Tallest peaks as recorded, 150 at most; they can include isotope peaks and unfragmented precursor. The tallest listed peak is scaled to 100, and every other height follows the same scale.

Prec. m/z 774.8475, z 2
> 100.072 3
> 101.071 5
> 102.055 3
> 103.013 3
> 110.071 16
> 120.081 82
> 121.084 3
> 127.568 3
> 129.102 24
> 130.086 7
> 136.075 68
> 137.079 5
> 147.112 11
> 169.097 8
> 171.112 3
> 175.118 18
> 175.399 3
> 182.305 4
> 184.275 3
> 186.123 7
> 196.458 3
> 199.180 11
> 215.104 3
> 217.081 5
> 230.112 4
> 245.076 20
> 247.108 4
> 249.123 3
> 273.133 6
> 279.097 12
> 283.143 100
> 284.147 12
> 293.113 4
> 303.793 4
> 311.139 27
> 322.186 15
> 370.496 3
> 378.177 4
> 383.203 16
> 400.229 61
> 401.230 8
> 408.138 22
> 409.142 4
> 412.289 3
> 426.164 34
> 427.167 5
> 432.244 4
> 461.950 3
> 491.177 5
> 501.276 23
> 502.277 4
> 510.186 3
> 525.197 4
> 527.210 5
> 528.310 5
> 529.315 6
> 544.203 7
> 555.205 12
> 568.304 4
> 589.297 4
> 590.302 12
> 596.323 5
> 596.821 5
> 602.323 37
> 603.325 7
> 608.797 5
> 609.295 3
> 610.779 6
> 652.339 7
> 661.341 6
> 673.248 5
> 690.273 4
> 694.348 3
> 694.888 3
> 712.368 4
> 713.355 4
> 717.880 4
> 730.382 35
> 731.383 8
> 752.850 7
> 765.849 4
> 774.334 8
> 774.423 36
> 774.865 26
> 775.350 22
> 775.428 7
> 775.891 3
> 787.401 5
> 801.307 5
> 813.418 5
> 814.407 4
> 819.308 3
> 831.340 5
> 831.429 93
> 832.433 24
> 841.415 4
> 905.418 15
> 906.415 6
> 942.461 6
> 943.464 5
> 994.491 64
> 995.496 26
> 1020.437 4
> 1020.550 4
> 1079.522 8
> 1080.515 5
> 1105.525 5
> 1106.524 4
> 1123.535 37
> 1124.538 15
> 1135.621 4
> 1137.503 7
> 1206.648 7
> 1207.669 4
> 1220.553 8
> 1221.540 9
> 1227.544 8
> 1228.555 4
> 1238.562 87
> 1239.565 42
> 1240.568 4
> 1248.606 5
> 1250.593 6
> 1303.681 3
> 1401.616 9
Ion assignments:
a2: 283.143
y7: 831.429
y10: 1238.562
immonium F: 120.081
immonium Y: 136.075
y8: 994.491
y3: 400.229
y10 isotope: 1239.565
y5: 602.323
y9: 1123.535
y6: 730.382
b3: 426.164
b2: 311.139
y8 isotope: 995.496
y7 isotope: 832.433
y4: 501.276
YDE internal: 408.138
DE internal: 245.076
y1: 175.118
y3-NH3: 383.203
y9 isotope: 1124.538
YD internal: 279.097
a2 isotope: 284.147
b4: 555.205
y11: 1401.616
y10-NH3: 1221.540
y3 isotope: 401.230
y6 isotope: 731.383
y10-H2O: 1220.553
y5 isotope: 603.325
y10-H2O++: 610.779
DE-CO internal: 217.081
a4: 527.210
y9-H2O: 1105.525
y7-H2O: 813.418
b3 isotope: 427.167
b6-H2O: 801.307
immonium Y isotope: 137.079
immonium Q: 101.071
EY internal: 293.113
y7-NH3: 814.407
y6-H2O: 712.368
y6-NH3: 713.355
TQ internal: 230.112
y4 isotope: 502.277
YDE internal isotope: 409.142
p-H2O++: 765.849
y9-H2O isotope: 1106.524
y10 2nd isotope: 1240.568
immonium E: 102.055
immonium F isotope: 121.084
Interpretation: FYDEYTQTTPQR
Est. probability: 0.90
Formula: C69H97N17O24
Calculated monoisotopic mass: 1547.6892 Da
Protein match: Dolichyl-diphosphooligosaccharide--protein glycosyltransferase subunit DAD1 (LOC116306557, A0A6P8IYC7)
Location: 14-25
Precursor neutral mass: 1547.680 Da
Order not shown by the fragments: P10-Q11

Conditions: The specimen is from Actinia fragacea. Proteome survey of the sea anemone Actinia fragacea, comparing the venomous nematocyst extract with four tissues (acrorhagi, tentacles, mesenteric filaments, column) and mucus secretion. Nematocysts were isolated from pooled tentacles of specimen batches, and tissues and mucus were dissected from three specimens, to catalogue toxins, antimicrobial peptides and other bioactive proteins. Recorded for this sample: material: nematocysts; extract: SDT buffer protein extract, trypsin digest. For digestion, trypsin was used. Instrument | Q Exactive HF.